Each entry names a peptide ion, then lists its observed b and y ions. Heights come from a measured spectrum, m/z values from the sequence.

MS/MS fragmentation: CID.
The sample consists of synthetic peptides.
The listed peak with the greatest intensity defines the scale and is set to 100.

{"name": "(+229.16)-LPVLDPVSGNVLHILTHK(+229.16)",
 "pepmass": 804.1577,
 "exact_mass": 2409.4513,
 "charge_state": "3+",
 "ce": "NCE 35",
 "peak_list": [[343.25, 27, "b1"], [376.28, 27, "y1"], [489.31, 14, "y6(2+)"], [513.33, 23, "y2"], [539.38, 5, "b3"], [545.85, 9, "y7(2+)"], [614.38, 27, "y3"], [652.46, 9, "b4"], [724.43, 9, "y11(2+)"], [727.47, 55, "y4"], [767.49, 73, "b5"], [773.97, 5, "y12(2+)"], [785.96, 36, "b13(2+)"], [822.49, 82, "y13(2+)"], [840.55, 23, "y5"], [842.50, 36, "b14(2+)"], [880.01, 5, "y14(2+)"], [899.05, 27, "b15(2+)"], [936.55, 5, "y15(2+)"], [949.57, 9, "b16(2+)"], [963.61, 14, "b7"], [977.61, 23, "y6"], [1018.10, 9, "b17(2+)"], [1034.61, 100, "y17(2+)"], [1090.69, 14, "y7"], [1320.77, 9, "b11"], [1433.86, 14, "b12"]]}

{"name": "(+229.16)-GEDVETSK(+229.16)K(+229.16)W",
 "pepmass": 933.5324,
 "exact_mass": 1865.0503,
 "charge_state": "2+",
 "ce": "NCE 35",
 "peak_list": [[416.23, 17, "b2"], [531.26, 88, "b3"], [554.35, 12, "y5(2+)"], [562.36, 12, "y2"], [618.87, 4, "y6(2+)"], [630.33, 12, "b4"], [652.86, 8, "b8(2+)"], [668.41, 62, "y7(2+)"], [725.92, 17, "y8(2+)"], [759.37, 29, "b5"], [831.49, 100, "b9(2+)"], [860.42, 8, "b6"], [1006.64, 17, "y4"], [1107.69, 33, "y5"], [1236.74, 21, "y6"], [1304.71, 8, "b8"], [1335.80, 54, "y7"], [1450.83, 8, "y8"]]}

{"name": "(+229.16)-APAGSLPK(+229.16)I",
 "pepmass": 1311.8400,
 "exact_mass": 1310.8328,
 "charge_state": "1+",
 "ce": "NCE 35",
 "peak_list": [[469.30, 2, "b3"], [489.36, 1, "y2"], [526.32, 3, "b4"], [586.41, 61, "y3"], [613.35, 13, "b5"], [699.50, 8, "y4"], [726.43, 28, "b6"], [786.53, 3, "y5"], [843.55, 9, "y6"], [914.59, 2, "y7"], [1011.64, 100, "y8"], [1180.75, 29, "b8"]]}

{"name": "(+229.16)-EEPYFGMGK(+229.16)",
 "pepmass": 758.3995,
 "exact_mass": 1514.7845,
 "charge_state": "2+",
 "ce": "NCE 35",
 "peak_list": [[359.21, 30, "b1"], [376.28, 24, "y1"], [433.30, 12, "y2"], [488.26, 62, "b2"], [564.34, 5, "y3"], [585.31, 5, "b3"], [621.36, 26, "y4"], [748.37, 16, "b4"], [768.43, 13, "y5"], [895.44, 14, "b5"], [931.49, 5, "y6"], [952.46, 8, "b6"], [1028.54, 100, "y7"], [1083.50, 9, "b7"], [1140.52, 13, "b8"], [1157.59, 14, "y8"]]}

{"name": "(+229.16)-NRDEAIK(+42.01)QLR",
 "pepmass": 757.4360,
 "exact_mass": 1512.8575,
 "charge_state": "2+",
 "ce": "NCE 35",
 "peak_list": [[288.20, 7, "y2"], [344.21, 7, "b1"], [416.26, 4, "y3"], [450.27, 2, "y7(2+)"], [464.76, 3, "b6(2+)"], [500.31, 18, "b2"], [549.81, 6, "b7(2+)"], [586.37, 18, "y4"], [613.84, 52, "b8(2+)"], [615.34, 100, "b3"], [670.38, 40, "b9(2+)"], [699.45, 10, "y5"], [744.38, 19, "b4"], [770.49, 53, "y6"], [815.42, 4, "b5"], [899.53, 76, "y7"], [928.50, 13, "b6"], [1014.56, 38, "y8"], [1098.61, 12, "b7"], [1170.66, 3, "y9"], [1226.67, 7, "b8"], [1339.75, 30, "b9"]]}

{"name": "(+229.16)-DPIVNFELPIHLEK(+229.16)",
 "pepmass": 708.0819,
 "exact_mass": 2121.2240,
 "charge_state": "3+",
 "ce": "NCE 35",
 "peak_list": [[345.20, 20, "b1"], [376.28, 21, "y1"], [378.23, 66, "y4(2+)"], [434.78, 4, "y5(2+)"], [442.25, 1, "b2"], [483.30, 93, "y6(2+)"], [505.32, 74, "y2"], [539.84, 100, "y7(2+)"], [555.33, 21, "b3"], [604.37, 2, "y8(2+)"], [618.40, 81, "y3"], [654.40, 28, "b4"], [677.90, 4, "y9(2+)"], [734.92, 4, "y10(2+)"], [752.92, 36, "b11(2+)"], [755.46, 46, "y4"], [768.45, 34, "b5"], [784.46, 4, "y11(2+)"], [809.46, 39, "b12(2+)"], [868.55, 11, "y5"], [873.99, 21, "b13(2+)"], [889.52, 41, "y13(2+)"], [915.51, 7, "b6"], [965.60, 75, "y6"], [1044.56, 77, "b7"], [1078.68, 6, "y7"], [1157.64, 70, "b8"], [1207.72, 2, "y8"], [1254.69, 1, "b9"], [1367.78, 18, "b10"]]}

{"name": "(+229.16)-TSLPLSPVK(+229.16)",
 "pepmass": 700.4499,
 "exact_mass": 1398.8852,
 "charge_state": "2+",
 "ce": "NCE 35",
 "peak_list": [[331.22, 6, "b1"], [376.28, 16, "y1"], [418.25, 25, "b2"], [435.29, 1, "y6(2+)"], [475.34, 1, "y2"], [531.33, 62, "b3"], [572.40, 36, "y3"], [628.39, 3, "b4"], [659.43, 19, "y4"], [741.47, 12, "b5"], [772.51, 4, "y5"], [828.50, 21, "b6"], [869.57, 100, "y6"], [982.65, 6, "y7"], [1024.62, 10, "b8"], [1069.68, 10, "y8"]]}

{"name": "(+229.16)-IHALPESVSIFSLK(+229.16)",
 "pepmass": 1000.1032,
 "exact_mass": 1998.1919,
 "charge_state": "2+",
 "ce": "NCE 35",
 "peak_list": [[343.25, 16, "b1"], [376.28, 6, "y1"], [480.31, 23, "b2"], [489.36, 4, "y2"], [551.35, 40, "b3"], [576.39, 8, "y3"], [664.43, 50, "b4"], [668.39, 1, "y10(2+)"], [712.41, 2, "b11(2+)"], [723.46, 12, "y4"], [724.93, 2, "y11(2+)"], [828.98, 7, "y13(2+)"], [836.54, 4, "y5"], [890.53, 6, "b6"], [923.58, 16, "y6"], [977.56, 4, "b7"], [1022.64, 3, "y7"], [1076.63, 4, "b8"], [1109.68, 9, "y8"], [1163.66, 1, "b9"], [1238.72, 2, "y9"], [1276.75, 2, "b10"], [1335.77, 100, "y10"], [1423.81, 4, "b11"], [1448.86, 16, "y11"], [1519.89, 10, "y12"], [1623.93, 2, "b13"], [1656.95, 20, "y13"]]}

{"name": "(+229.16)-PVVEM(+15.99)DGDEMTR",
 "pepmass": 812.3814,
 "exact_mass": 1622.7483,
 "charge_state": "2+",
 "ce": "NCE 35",
 "peak_list": [[407.21, 9, "y3"], [426.29, 9, "b2"], [525.36, 18, "b3"], [536.25, 64, "y4"], [649.27, 9, "y11(2+)"], [654.40, 18, "b4"], [708.30, 100, "y6"], [916.46, 45, "b6"], [970.36, 9, "y8"], [1088.51, 36, "b8"], [1297.54, 45, "y11"], [1449.64, 9, "b11"]]}